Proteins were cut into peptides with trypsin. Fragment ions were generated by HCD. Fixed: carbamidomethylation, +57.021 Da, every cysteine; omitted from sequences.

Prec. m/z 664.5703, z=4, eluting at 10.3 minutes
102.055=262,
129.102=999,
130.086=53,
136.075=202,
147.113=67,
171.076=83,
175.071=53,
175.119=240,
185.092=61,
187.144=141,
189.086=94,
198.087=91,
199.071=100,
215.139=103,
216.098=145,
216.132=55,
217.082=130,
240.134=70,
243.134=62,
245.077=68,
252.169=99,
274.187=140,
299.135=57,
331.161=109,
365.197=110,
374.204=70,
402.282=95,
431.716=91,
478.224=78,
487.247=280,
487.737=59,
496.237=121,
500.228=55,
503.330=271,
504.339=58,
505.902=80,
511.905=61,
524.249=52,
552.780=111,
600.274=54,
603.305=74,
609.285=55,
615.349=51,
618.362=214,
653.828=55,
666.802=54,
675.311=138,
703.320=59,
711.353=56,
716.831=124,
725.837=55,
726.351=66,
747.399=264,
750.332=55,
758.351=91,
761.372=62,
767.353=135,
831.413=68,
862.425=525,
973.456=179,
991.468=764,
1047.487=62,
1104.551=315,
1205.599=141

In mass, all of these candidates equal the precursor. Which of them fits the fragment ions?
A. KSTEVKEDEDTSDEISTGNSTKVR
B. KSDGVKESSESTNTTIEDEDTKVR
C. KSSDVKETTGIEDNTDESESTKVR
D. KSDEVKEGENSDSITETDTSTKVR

The answer is B, KSDGVKESSESTNTTIEDEDTKVR. Matching the b and y ions to the spectrum gives 8 for A, 27 for B, 6 for C and 8 for D.

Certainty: secure
Ions assigned: y1 = 175.119 | y2 = 274.187 | y3 = 402.282 | y4 = 503.330 | y4^2 = 252.169 | y5 = 618.362 | y6 = 747.399 | y6^2 = 374.204 | y7 = 862.425 | y7^2 = 431.716 | y8 = 991.468 | y8^2 = 496.237 | y9 = 1104.551 | y9^2 = 552.780 | y10 = 1205.599 | y10^2 = 603.305 | y11^2 = 653.828 | y13^2 = 761.372 | b2 = 216.132 | b3 = 331.161 | b5 = 487.247 | b6 = 615.349 | b8 = 831.413 | b10 = 1047.487 | b10^2 = 524.249 | b13^2 = 675.311 | b14^2 = 725.837 | y6-18^2 = 365.197 | y8-18 = 973.456 | b12-18^2 = 609.285 | b13-17^2 = 666.802 | b14-18^2 = 716.831 | b15-18^2 = 767.353 | internal-ST-18 = 171.076 | internal-SS = 175.071 | internal-TI-28 = 187.144 | internal-ST = 189.086 | internal-TN-18 = 198.087 | internal-ES-18 = 199.071 | internal-TI = 215.139 | internal-TN = 216.098 | internal-ES = 217.082 | internal-IE = 243.134 | internal-ED = 245.077 | Imm-E = 102.055